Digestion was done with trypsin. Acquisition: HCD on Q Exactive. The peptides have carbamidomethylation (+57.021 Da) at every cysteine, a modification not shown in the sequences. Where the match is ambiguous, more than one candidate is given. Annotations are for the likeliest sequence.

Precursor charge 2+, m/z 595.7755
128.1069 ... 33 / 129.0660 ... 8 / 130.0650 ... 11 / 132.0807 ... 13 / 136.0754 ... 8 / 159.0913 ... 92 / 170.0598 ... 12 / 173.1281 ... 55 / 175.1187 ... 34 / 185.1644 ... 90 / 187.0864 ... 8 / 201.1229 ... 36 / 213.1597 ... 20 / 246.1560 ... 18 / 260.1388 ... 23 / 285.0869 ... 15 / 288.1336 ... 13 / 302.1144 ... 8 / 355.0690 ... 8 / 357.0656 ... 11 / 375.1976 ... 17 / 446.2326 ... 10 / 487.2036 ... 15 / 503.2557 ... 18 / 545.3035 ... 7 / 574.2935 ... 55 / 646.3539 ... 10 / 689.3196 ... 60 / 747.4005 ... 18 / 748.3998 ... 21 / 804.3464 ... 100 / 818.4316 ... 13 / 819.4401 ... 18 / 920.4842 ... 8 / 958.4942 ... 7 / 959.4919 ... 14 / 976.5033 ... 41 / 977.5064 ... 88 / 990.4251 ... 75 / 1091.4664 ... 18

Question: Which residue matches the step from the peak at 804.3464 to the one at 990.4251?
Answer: The gap amounts to 186.0787; the matching residue is tryptophan (W) at residue mass 186.0793.

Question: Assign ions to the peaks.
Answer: 804.3464 is y7 | 159.0913 is imm(W) | 990.4251 is y8 | 689.3196 is y6 | 574.2935 is y5 | 173.1281 is a2 | 201.1229 is b2 | 175.1187 is y1 | 260.1388 is int. TW-CO | 1091.4664 is y9 | 503.2557 is y4 | 375.1976 is y3 | 487.2036 is y8-NH3++ | 288.1336 is int. TW | 302.1144 is int. WD

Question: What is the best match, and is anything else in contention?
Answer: VTWDDAQAER, 0.99